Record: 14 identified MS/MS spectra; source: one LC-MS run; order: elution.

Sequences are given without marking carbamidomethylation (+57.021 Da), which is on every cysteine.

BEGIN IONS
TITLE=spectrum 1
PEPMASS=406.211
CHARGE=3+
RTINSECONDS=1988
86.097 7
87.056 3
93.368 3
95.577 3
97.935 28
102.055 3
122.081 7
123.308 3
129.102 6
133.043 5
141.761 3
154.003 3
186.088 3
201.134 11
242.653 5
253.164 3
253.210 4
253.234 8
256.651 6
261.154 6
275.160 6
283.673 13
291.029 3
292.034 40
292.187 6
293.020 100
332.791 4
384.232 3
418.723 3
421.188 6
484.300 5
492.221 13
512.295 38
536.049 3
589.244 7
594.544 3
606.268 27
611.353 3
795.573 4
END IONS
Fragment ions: immonium L/I (86.097); immonium N (87.056); y1-H2O+ (129.102); immonium C(cam) (133.043); b2-NH3+ (253.164); b4++ (256.651); y2+ (261.154); b3+ (384.232); y3+ (421.188); a4+ (484.300); y4+ (492.221); b4+ (512.295); y5-NH3+ (589.244); y5+ (606.268); b5+ (611.353)
Peptide call: LRNQVNACNK [99%]

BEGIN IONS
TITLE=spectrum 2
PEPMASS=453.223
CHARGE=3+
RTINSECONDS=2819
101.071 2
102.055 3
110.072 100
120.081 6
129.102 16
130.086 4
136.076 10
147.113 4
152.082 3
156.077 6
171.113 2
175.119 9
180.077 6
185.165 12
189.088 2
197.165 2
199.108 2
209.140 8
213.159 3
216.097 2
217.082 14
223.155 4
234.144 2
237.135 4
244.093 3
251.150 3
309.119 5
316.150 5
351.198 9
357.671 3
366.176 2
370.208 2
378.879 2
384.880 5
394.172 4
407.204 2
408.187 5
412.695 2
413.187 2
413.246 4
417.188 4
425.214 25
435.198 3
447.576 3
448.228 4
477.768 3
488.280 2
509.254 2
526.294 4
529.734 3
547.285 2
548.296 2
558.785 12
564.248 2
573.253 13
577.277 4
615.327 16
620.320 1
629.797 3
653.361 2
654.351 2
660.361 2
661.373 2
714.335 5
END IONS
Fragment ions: immonium Q (101.071); immonium E (102.055); immonium H (110.072); y1+ (175.119); a2+ (185.165); int. SE-CO (189.088); b2+ (213.159); int. SE (217.082); y6++ (357.671); y7-H2O++ (412.695); y7-NH3++ (413.187); y4+ (448.228); y9++ (529.734); y10-H2O++ (564.248); y10++ (573.253); y5+ (577.277); y11++ (629.797); y6+ (714.335)
Peptide call: VLSSEQHEMAAR [99%]

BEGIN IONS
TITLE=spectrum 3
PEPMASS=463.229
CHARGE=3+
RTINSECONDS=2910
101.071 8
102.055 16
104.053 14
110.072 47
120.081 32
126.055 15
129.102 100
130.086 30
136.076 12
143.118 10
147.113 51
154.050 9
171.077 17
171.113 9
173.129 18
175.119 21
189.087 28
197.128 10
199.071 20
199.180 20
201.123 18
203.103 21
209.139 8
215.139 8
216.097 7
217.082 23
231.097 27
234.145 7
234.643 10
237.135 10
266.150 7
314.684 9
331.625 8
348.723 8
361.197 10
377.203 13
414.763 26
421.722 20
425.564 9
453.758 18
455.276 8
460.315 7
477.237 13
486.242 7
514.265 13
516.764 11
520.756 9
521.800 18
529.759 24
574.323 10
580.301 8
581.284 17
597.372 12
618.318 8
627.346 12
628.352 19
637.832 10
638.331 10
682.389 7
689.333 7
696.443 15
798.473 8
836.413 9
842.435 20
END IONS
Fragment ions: immonium Q (101.071); a1+ (102.055); immonium H (110.072); y1-H2O+ (129.102); y1-NH3+ (130.086); y1+ (147.113); a2+ (189.087); b2-H2O+ (199.071); b2+ (217.082); y3+ (377.203); y7++ (421.722); y8-H2O++ (477.237); y8++ (486.242); y4+ (514.265); y9-H2O++ (520.756); y9++ (529.759); y5+ (627.346); y7+ (842.435)
Peptide call: ESLSESQLHTEK [99%]

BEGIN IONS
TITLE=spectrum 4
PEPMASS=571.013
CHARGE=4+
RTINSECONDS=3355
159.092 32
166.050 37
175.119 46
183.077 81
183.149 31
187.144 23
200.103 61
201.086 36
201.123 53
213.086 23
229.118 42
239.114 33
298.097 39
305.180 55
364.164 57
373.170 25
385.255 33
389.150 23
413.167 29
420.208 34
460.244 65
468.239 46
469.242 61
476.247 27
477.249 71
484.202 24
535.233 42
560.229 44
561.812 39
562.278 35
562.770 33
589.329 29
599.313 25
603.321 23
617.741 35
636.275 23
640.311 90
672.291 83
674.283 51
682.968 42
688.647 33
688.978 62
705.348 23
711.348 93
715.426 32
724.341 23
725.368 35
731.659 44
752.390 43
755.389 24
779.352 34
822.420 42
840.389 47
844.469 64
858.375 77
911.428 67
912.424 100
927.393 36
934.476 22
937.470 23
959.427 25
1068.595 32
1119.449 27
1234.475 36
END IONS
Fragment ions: immonium W (159.092); b2-NH3+ (183.077); b2+ (200.103); y3+ (305.180); int. LDC (389.150); y4+ (420.208); y5+ (535.233); y9++ (560.229); y10++ (617.741); y6+ (672.291); y11++ (674.283); b7+ (724.341); y13++ (779.352); y7+ (858.375); b9+ (934.476); y8+ (959.427); y9+ (1119.449); y10+ (1234.475)
Peptide call: AQQTHTGPILDCTWHDDGTK [99%]
Likely interfering peptide: ETAEAYLGCK/2 at m/z 571.26, with y3+ (364.164); y4+ (477.249); y5+ (640.311); y6+ (711.348); y7+ (840.389); y8+ (911.428)

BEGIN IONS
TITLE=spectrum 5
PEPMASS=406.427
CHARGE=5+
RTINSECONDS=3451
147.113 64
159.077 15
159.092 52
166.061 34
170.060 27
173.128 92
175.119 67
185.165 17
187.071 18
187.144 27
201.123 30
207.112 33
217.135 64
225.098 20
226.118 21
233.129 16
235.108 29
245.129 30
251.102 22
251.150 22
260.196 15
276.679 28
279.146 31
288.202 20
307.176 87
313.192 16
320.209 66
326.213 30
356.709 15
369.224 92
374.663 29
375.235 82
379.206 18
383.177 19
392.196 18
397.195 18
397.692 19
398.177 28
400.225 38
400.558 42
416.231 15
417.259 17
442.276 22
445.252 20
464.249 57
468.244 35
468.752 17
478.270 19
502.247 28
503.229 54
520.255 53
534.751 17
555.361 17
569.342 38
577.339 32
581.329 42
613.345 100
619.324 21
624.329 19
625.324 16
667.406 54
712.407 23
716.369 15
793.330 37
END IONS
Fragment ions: immonium W (159.092); y1+ (175.119); y2+ (288.202); y5++ (313.192); y6++ (356.709); y3+ (375.235); y7-H2O++ (416.231); b3+ (417.259); b5+ (667.406); y6+ (712.407)
Peptide call: FIRIHPQTWHSHISLR [90%]

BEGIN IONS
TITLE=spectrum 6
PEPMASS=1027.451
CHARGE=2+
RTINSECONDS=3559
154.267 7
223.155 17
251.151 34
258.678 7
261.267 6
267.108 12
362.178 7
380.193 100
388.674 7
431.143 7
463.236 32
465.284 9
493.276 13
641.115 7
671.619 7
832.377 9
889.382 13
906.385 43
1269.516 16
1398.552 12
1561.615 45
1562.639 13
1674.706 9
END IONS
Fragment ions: int. HL-CO (223.155); int. HL (251.151); int. EH (267.108); b3-H2O+ (362.178); b3+ (380.193); y5+ (463.236); a4+ (465.284); b4+ (493.276); y8+ (832.377); y15++ (906.385); y11+ (1269.516); y12+ (1398.552); y13+ (1561.615); y14+ (1674.706)
Peptide call: IEHLYENCYTHMGGAMK [90%]

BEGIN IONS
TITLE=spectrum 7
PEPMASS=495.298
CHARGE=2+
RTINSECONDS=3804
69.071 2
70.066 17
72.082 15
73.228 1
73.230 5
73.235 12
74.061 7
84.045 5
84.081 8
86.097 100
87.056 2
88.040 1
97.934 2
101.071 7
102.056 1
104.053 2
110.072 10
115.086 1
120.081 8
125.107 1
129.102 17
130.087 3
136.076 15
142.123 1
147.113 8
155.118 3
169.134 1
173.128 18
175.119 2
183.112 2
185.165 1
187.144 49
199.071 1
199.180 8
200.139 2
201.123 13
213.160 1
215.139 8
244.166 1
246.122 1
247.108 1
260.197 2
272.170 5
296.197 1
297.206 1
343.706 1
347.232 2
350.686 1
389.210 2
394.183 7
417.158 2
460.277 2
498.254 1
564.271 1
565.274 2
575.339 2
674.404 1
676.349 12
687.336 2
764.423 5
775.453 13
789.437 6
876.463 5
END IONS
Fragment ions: immonium V (72.082); a1+ (74.061); immonium E-H2O (84.045); immonium K-NH3 (84.081); immonium L/I (86.097); immonium E (102.056); y1-H2O+ (129.102); y1-NH3+ (130.087); y1+ (147.113); int. TV-CO (173.128); int. TV-H2O (183.112); a2+ (187.144); int. TV (201.123); b2+ (215.139); y2+ (260.197); y3+ (347.232); y5+ (575.339); y6+ (674.404); y7+ (775.453)
Peptide call: TITVVESIK [99%]

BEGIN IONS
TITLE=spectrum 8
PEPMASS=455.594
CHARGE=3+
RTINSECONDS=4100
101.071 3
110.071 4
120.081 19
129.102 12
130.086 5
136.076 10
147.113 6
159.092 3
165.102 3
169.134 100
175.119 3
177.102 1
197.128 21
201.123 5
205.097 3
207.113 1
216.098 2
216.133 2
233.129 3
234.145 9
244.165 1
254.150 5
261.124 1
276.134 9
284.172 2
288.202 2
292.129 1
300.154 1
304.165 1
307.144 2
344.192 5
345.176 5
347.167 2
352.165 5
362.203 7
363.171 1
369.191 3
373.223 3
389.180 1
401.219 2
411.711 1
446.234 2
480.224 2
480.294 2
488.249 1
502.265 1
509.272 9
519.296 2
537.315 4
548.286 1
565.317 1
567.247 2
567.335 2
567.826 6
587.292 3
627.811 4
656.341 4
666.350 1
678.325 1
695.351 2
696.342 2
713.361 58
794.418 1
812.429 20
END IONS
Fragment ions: immonium H (110.071); y1-H2O+ (129.102); y1-NH3+ (130.086); immonium Y (136.076); y1+ (147.113); y2+ (284.172); y4+ (480.294); b5+ (502.265); y5+ (537.315)
Peptide call: IPYAGVNIGPVHK [90%]

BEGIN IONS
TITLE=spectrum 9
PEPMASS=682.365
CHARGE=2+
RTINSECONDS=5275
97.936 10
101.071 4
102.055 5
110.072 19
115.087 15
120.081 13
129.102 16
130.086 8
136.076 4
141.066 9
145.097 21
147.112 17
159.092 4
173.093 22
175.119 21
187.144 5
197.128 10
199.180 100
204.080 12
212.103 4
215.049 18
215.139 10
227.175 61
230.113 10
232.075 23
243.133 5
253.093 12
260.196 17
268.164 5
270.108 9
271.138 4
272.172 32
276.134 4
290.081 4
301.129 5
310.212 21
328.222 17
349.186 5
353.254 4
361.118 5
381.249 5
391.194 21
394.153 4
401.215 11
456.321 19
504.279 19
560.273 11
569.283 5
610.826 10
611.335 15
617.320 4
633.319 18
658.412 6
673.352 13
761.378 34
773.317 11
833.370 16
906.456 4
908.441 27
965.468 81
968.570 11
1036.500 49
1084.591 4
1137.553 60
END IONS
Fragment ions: immonium Q (101.071); immonium E (102.055); immonium F (120.081); int. TA-CO (145.097); int. TA (173.093); y1+ (175.119); int. LT-CO (187.144); int. LT-H2O (197.128); a2+ (199.180); int. TAG-H2O (212.103); int. LT (215.139); b2+ (227.175); int. TAG (230.113); int. EL (243.133); int. FQ (276.134); b3-H2O+ (310.212); b3+ (328.222); b4-H2O+ (381.249); y3+ (391.194); y4+ (504.279); y10-H2O++ (560.273); y10++ (569.283); y5+ (633.319); precursor-H2O++ (673.352); y6+ (761.378); y7+ (908.441); y8+ (965.468); y9+ (1036.500); y10+ (1137.553)
Peptide call: LLTAGFQELSER [99%]

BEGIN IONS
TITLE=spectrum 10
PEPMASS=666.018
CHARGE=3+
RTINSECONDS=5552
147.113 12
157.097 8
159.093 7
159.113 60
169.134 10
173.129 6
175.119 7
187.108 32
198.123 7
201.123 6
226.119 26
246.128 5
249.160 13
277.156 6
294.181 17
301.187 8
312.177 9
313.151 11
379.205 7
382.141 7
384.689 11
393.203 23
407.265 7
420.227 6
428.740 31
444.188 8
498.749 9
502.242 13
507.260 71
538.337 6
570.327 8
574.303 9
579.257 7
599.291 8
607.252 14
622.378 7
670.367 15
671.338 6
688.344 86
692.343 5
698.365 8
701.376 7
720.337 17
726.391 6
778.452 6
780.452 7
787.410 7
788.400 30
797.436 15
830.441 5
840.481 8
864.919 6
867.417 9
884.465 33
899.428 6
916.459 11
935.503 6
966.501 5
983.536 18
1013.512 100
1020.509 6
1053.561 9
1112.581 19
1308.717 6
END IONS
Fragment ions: y1+ (147.113); a2+ (159.113); b2+ (187.108); int. PQ-CO (198.123); int. PQ (226.119); y2-NH3+ (277.156); y2+ (294.181); int. PQS (313.151); int. SMY (382.141); b8-NH3++ (384.689); b8++ (393.203); y3+ (407.265); int. PQSM (444.188); y8-NH3++ (498.749); y8++ (507.260); y4+ (570.327); b6+ (574.303); int. PQSMY (607.252); b7+ (688.344); y5+ (701.376); int. PQSMYI (720.337); y6+ (788.400); b9+ (884.465); y7-NH3+ (899.428); y7+ (916.459); b10-NH3+ (966.501); b10+ (983.536); y8+ (1013.512); y9+ (1112.581)
Peptide call: SVAGMKNPVVPQSMYIFK [99%]

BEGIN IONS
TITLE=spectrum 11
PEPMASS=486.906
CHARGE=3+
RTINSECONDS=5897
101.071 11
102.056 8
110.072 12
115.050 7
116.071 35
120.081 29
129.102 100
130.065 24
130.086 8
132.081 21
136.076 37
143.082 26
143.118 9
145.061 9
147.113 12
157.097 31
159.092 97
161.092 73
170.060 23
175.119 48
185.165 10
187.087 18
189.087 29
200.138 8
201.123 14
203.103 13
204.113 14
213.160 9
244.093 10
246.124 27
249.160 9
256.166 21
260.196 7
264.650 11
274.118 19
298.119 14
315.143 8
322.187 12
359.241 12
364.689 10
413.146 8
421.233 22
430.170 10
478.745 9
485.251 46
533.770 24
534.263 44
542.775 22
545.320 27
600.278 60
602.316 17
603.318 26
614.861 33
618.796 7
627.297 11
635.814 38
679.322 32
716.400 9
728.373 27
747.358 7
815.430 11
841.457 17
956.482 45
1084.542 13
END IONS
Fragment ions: immonium Q (101.071); immonium F (120.081); immonium Y (136.076); immonium W (159.092); a2+ (161.092); y1+ (175.119); b2+ (189.087); int. QD (244.093); int. SW-CO (246.124); int. SW (274.118); int. WQ (315.143); y2+ (322.187); y5++ (364.689); y6++ (421.233); int. WQD (430.170); y7++ (478.745); y3+ (485.251); y8-H2O++ (533.770); y8-NH3++ (534.263); y8++ (542.775); y4+ (600.278); y9-NH3++ (627.297); y9++ (635.814); y5+ (728.373); y6+ (841.457); y7+ (956.482); y8+ (1084.542)
Peptide call: TSWQDLKDYFR [99%]

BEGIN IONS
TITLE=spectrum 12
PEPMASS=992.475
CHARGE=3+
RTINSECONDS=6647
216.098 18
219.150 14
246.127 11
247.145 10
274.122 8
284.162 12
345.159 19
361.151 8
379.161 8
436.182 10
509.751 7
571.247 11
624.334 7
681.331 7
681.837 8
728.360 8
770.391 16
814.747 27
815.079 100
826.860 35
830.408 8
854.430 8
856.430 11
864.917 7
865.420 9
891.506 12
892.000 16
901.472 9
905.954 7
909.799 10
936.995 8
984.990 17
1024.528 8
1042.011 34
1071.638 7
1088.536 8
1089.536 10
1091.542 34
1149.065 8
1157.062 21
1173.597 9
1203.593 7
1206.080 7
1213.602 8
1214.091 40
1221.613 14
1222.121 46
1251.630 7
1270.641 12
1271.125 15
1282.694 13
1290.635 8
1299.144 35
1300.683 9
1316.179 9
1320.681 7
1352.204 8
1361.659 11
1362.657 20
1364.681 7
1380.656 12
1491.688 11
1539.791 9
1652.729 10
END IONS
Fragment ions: b2+ (216.098); int. NMV (345.159); b3-H2O+ (361.151); b3+ (379.161); b4+ (436.182); y5+ (624.334); y13++ (770.391); y7+ (854.430); y15++ (856.430); y16++ (905.954); y18++ (984.990); y9+ (1024.528); y19++ (1042.011); y20++ (1091.542); y21++ (1157.062); y22++ (1214.091); y23++ (1270.641); y24-NH3++ (1290.635); y24++ (1299.144); y25++ (1380.656); y13+ (1539.791)
Peptide call: NTYGLNMVNGTVGDMRDLGITESYQVK [99%]

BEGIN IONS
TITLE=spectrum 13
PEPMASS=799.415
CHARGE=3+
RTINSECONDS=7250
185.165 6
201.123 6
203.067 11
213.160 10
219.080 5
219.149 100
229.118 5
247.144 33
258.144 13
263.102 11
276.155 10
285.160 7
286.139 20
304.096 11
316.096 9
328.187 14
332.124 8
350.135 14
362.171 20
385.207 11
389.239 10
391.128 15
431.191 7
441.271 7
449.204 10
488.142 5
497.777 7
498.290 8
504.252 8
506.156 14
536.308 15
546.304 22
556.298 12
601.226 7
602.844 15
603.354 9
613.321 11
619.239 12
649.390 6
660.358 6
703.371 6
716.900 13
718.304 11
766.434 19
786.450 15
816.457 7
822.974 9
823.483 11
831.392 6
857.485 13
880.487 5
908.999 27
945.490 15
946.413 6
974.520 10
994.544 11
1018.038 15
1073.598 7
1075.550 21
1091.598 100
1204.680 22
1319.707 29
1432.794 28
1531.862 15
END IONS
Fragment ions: int. IV-CO (185.165); int. DI-CO (201.123); int. DS (203.067); int. IV (213.160); int. SM (219.080); a2+ (219.149); int. DI (229.118); b2+ (247.144); y2-H2O+ (258.144); int. FD (263.102); y2+ (276.155); int. GDI (286.139); int. MGD (304.096); int. DIV (328.187); int. FDS-H2O (332.124); int. FDS (350.135); b3+ (362.171); int. GDIV (385.207); y3+ (389.239); int. DSMG (391.128); b4-H2O+ (431.191); int. DIVL (441.271); b4+ (449.204); y8++ (497.777); y4+ (536.308); y9++ (546.304); int. PHAHI (556.298); y10++ (602.844); y5+ (649.390); y11++ (660.358); int. PHAHIF (703.371); y12++ (716.900); y13++ (766.434); y6+ (786.450); y14++ (822.974); y7+ (857.485); y15++ (880.487); y16++ (908.999); y17++ (974.520); y8+ (994.544); y18++ (1018.038); y9-H2O+ (1073.598); y19++ (1075.550); y9+ (1091.598); y10+ (1204.680); y11+ (1319.707); y12+ (1432.794); y13+ (1531.862)
Peptide call: VFDSMGDIVLDIPHAHIFLEK [99%]

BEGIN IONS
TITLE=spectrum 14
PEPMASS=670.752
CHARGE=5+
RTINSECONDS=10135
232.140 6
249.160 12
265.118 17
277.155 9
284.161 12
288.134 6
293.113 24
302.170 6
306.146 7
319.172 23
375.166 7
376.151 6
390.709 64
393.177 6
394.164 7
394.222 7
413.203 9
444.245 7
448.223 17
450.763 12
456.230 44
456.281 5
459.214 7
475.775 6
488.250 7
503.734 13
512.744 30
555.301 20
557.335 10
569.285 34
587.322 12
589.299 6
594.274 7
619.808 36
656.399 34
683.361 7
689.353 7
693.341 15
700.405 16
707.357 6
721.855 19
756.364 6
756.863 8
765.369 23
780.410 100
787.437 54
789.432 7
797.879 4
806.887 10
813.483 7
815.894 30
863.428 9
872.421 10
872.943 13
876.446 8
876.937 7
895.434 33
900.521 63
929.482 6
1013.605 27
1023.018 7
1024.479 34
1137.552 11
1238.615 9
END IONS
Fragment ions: y2+ (232.140); int. LY-CO (249.160); int. YE-CO (265.118); int. LY (277.155); int. TSL-H2O (284.161); int. GFT-H2O (288.134); int. YE (293.113); int. TSL (302.170); int. GFT (306.146); y3+ (319.172); y7++ (390.709); int. TSGF (393.177); b7++ (394.222); b4+ (444.245); y8++ (448.223); b8++ (450.763); y4+ (456.230); int. KDLV (456.281); y9-H2O++ (503.734); y9++ (512.744); y5+ (555.301); y10++ (569.285); y11++ (619.808); b6+ (656.399); y6+ (683.361); y12++ (693.341); y13++ (721.855); y14-H2O++ (756.364); y14-NH3++ (756.863); y14++ (765.369); y7+ (780.410); b7+ (787.437); y15-H2O++ (806.887); y15++ (815.894); y16-H2O++ (863.428); y8+ (895.434); b8+ (900.521); b9+ (1013.605); y19++ (1023.018); y9+ (1024.479); y11+ (1238.615)
Peptide call: SLKDLVMLLYETSLLTSGFTLEDPQVHSGR [99%]

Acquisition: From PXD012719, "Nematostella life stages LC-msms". The sample is from Nematostella vectensis. Digestion: trypsin. Peptides were fragmented with HCD and the spectra were recorded on Q Exactive.